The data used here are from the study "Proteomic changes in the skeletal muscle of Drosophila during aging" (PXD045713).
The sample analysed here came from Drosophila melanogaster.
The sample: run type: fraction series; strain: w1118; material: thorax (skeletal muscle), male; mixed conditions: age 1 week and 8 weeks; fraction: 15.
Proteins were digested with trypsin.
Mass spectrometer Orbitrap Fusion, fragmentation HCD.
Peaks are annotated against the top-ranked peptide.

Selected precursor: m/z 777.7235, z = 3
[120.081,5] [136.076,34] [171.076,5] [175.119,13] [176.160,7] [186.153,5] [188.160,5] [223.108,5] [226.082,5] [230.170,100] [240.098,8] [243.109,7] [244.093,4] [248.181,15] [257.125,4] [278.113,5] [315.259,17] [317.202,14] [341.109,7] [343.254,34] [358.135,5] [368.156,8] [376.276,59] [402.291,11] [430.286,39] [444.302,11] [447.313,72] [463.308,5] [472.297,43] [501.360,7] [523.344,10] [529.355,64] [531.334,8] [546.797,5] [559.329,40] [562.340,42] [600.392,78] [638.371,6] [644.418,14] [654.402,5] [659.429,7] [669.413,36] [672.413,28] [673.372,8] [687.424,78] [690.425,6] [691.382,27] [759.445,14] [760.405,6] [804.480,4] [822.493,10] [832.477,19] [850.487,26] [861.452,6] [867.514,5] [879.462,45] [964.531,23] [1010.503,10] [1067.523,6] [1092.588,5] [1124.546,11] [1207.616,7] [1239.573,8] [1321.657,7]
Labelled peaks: {"y1": 376.276, "y2": 447.313, "y3": 562.340, "y4": 691.382, "y6": 879.462, "y7": 1010.503, "y8": 1067.523, "y9": 1124.546, "y10": 1239.573, "b1": 317.202, "b2": 430.286, "b3": 529.355, "b4": 600.392, "b5": 687.424, "b6": 850.487, "b7": 964.531, "b8": 1092.588, "b9": 1207.616, "b11": 1321.657, "y4-H2O": 673.372, "y5-H2O": 760.405, "y6-H2O": 861.452, "b5-H2O": 669.413, "b6-H2O": 832.477, "a2": 402.291, "a3": 501.360, "a5": 659.429, "a6": 822.493, "int(NQ)": 243.109, "int(QD)": 244.093, "int(YN)": 278.113, "int(NQD)": 358.135, "imm(Y)": 136.076, "intact tag": 230.170}
Best candidate: (tmt)-SIVASYNQDGGMTSEDAK(tmt), secure
Mods: a TMT 6/10/11-plex tag on the N-terminus and a TMT 6/10/11-plex tag on K18
Chemical formula: C92[13C]8H161N23[15N]2O36S
Bonds covered: 16 of 17
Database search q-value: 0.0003
Protein: Myosin-VIIa (ck, Q9V3Z6)
Protein positions: 2033-2050